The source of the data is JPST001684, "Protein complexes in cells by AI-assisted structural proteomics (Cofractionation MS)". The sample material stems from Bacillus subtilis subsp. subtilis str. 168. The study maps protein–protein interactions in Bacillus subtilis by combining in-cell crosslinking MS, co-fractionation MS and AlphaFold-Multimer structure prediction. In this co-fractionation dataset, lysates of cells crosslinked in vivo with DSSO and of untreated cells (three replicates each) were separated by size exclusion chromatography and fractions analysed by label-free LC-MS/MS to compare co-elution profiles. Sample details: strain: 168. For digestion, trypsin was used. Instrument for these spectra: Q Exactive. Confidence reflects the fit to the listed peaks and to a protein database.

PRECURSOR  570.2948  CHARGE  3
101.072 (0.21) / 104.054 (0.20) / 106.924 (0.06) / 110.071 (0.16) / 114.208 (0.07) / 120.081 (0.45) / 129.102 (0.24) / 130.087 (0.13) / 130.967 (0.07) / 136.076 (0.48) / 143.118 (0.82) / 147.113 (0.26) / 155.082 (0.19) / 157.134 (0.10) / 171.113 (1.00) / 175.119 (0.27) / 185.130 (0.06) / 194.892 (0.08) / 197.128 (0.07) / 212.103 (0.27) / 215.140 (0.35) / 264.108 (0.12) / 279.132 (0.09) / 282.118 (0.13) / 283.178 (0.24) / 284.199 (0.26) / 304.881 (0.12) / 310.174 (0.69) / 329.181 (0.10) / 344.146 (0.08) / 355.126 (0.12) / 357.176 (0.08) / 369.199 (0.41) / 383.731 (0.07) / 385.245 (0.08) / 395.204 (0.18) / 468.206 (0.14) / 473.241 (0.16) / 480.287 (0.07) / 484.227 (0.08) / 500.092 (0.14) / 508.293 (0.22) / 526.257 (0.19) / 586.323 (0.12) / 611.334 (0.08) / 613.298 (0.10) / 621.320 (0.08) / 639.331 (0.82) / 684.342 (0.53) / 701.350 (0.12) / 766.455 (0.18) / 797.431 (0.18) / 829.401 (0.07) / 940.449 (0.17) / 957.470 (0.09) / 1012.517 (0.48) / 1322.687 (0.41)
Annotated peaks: y1 +K 147.113 | y2 +Y 310.174 | y3 +Y 473.241 | y4 +L 586.323 | y5 +D 701.350 | y6 +Q 829.401 | y7 +Q 957.470 | b3 +GHS 282.118 | b4 +I 395.204 | b5 +L 508.293 | b6 +M 639.331 | y1-H2O 129.102 | y1-NH3 130.087 | y7-NH3 940.449 | b3-H2O 264.108 | b6-H2O 621.320 | a6 611.334 | internal QDL 357.176 | Imm-Q 101.072 | Imm-M 104.054 | Imm-H 110.071 | Imm-Y 136.076
First choice: GHSILMIQQDLYYK 99%
Modifications: none
Chemical formula: C78H121N19O22S
Mass error: -1.7 ppm
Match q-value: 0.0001
Species: Bacillus subtilis